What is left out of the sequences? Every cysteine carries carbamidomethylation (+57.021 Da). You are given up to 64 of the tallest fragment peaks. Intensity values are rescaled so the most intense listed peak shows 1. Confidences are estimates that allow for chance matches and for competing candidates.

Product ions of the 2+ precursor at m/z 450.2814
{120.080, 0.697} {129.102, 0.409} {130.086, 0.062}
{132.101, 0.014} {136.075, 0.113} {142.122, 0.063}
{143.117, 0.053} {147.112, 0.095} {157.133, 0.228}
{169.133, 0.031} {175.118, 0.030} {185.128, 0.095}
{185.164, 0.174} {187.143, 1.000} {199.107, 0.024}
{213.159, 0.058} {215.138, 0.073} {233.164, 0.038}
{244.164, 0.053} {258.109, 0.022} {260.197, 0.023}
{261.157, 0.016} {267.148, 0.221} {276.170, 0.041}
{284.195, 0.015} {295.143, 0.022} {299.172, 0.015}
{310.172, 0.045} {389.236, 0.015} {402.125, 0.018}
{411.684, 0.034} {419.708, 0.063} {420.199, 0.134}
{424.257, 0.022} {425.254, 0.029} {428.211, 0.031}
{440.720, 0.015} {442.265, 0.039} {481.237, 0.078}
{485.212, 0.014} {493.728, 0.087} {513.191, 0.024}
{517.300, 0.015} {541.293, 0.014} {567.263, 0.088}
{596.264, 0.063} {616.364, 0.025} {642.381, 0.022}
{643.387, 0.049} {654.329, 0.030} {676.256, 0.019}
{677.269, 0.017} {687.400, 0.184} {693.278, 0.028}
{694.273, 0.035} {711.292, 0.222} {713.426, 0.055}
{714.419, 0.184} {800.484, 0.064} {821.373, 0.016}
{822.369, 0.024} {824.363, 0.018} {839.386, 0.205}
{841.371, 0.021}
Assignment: VLAVQELK (confidence 0.90)
Modified residues: none
Formula: C41H74N10O12
Monoisotopic mass: 898.5488 Da
Precursor mass error: -0.6 ppm
Matched intensity: 20%
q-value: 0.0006
From protein: Leucine-rich repeat-containing protein (C56A3.5, Q18877)
Protein positions: 196-203
Species: Caenorhabditis elegans
Ions assigned: {"129.102": "y1-18", "130.086": "y1-17", "147.112": "y1", "185.164": "a2", "213.159": "b2", "260.197": "y2", "284.195": "b3", "389.236": "y3", "517.300": "y4", "616.364": "y5", "687.400": "y6", "800.484": "y7"}

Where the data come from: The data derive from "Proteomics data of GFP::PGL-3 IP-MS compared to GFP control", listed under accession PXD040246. Sampled organism(s): Caenorhabditis elegans. Embryo extracts incubated with GFP-Trap beads, washed, boiled in SDS buffer, SDS-PAGE and in-gel digestion; nanoLC (C18, 73-min gradient) on Orbitrap Exploris 480 with FAIMS Pro (CV -45/-65), DDA, label-free quantification. Protease used: trypsin. These are HCD spectra acquired on Orbitrap Exploris 480.